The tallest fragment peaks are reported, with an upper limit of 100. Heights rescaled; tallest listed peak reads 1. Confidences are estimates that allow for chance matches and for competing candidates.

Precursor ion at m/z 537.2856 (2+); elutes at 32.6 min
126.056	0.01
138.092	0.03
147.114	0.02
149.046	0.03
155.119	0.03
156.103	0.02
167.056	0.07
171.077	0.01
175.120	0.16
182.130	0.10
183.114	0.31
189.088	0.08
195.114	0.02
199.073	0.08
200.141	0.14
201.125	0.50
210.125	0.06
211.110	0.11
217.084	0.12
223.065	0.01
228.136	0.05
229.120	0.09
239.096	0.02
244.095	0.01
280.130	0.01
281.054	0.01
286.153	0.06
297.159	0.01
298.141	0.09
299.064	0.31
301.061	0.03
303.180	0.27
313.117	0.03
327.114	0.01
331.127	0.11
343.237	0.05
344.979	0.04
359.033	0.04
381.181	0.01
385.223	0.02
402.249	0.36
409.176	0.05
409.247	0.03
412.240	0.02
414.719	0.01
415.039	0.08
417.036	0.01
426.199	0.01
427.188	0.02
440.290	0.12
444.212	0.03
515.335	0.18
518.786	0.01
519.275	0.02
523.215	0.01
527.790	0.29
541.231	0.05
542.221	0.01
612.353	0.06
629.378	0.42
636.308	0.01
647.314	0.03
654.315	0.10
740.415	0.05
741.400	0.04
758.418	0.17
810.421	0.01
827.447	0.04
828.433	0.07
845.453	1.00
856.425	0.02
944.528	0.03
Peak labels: 175.120 = y1+; 189.088 = SE-CO internal; 199.073 = SE-H2O internal; 200.141 = a2+; 210.125 = b2-H2O+; 211.110 = b2-NH3+; 217.084 = SE internal; 228.136 = b2+; 244.095 = EN internal; 286.153 = y2-NH3+; 297.159 = b3-H2O+; 298.141 = b3-NH3+; 303.180 = y2+; 313.117 = SEN-H2O internal; 331.127 = SEN internal; 385.223 = y3-NH3+; 402.249 = y3+; 414.719 = y7-NH3++; 426.199 = b4-H2O+; 427.188 = b4-NH3+; 444.212 = b4+; 515.335 = y4+; 527.790 = parent-H2O++; 541.231 = b5-NH3+; 612.353 = y5-NH3+; 629.378 = y5+; 654.315 = b6-NH3+; 740.415 = y6-H2O+; 741.400 = y6-NH3+; 758.418 = y6+; 827.447 = y7-H2O+; 828.433 = y7-NH3+; 845.453 = y7+; 944.528 = y8+
Proposed sequence: QVSENLVQR isolated at M+1
Posterior probability: 50%
Alternative assignments: Q[+0.9840]VSENLVQR 35%
Protein match: Breast cancer anti-estrogen resistance protein 3 (BCAR3, O75815)
Position in protein: 162-170
Species: Homo sapiens
Measured neutral mass: 1072.557 Da (M+1 peak)

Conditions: Organism(s): Homo sapiens. The digesting enzyme was trypsin. The experiment used HCD for fragmentation.